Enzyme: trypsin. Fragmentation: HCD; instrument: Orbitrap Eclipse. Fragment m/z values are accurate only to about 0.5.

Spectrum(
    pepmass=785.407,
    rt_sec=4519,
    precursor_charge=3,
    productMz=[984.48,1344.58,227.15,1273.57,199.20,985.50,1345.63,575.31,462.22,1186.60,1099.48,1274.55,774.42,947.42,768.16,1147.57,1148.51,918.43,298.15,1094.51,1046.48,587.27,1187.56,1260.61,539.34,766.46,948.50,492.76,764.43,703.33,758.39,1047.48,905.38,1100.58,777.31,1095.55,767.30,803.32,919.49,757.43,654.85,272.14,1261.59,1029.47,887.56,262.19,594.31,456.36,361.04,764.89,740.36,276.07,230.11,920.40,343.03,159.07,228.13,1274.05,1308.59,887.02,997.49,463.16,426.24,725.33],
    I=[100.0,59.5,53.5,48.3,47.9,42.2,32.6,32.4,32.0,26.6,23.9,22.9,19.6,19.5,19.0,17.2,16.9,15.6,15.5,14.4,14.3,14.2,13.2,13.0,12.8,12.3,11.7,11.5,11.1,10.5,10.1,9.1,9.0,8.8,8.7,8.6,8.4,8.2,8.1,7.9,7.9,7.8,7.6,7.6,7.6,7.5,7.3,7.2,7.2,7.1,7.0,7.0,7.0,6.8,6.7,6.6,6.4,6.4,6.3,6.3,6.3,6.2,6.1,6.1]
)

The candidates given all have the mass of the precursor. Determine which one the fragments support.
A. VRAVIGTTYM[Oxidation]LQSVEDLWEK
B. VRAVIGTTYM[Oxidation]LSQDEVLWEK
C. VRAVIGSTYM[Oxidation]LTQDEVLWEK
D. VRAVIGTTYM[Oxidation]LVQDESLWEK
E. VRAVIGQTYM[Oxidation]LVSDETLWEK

Candidate C. The b and y ion matches total 8 for A, 11 for B, 14 for C, 7 for D and 8 for E.

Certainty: near certain
Peaks accounted for: 276.07 = y2, 462.22 = y3, 575.31 = y4, 803.32 = y6, 918.43 = y7, 1046.48 = y8, 1147.57 = y9, 1260.61 = y10, 426.24 = b4, 539.34 = b5, 1094.51 = b10, 1308.59 = b12, 654.85 = b12++, 1029.47 = y8-NH3, 766.46 = b8-H2O, 777.31 = y12-NH3++ or y12-H2O++, 947.42 = b9 or b17++, 159.07 = immonium W, 463.16 = y3 isotope, 919.49 = y7 isotope, 1047.48 = y8 isotope, 1095.55 = b10 isotope, 1261.59 = y10 isotope